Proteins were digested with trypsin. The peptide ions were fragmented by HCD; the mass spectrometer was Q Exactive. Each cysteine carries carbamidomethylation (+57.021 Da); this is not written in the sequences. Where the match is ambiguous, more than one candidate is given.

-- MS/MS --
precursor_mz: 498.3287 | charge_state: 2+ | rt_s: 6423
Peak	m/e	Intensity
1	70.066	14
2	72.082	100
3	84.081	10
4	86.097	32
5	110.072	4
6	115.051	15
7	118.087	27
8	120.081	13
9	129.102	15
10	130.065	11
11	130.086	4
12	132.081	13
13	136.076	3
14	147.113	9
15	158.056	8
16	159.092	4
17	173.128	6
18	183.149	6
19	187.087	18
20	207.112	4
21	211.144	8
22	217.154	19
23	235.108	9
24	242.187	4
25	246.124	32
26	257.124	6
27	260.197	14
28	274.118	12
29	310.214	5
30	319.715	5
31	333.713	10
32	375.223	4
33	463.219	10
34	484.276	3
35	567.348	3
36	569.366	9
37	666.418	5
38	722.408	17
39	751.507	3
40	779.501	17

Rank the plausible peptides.
LKLDVPIVV (high)

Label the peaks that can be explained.
P immonium 70.066, V immonium 72.082, K-NH3 immonium 84.081, L/I immonium 86.097, y1 118.087, internal PI-CO 183.149, internal PI 211.144, y2 217.154, b2 242.187, internal VPI 310.214, b6^2+ 333.713, b5 569.366, b6 666.418, a7 751.507, b7 779.501

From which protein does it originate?
Succinate--CoA ligase [GDP-forming] subunit beta, mitochondrial (NEMVEDRAFT_v1g163681, A7RX31), residues 387 to 395.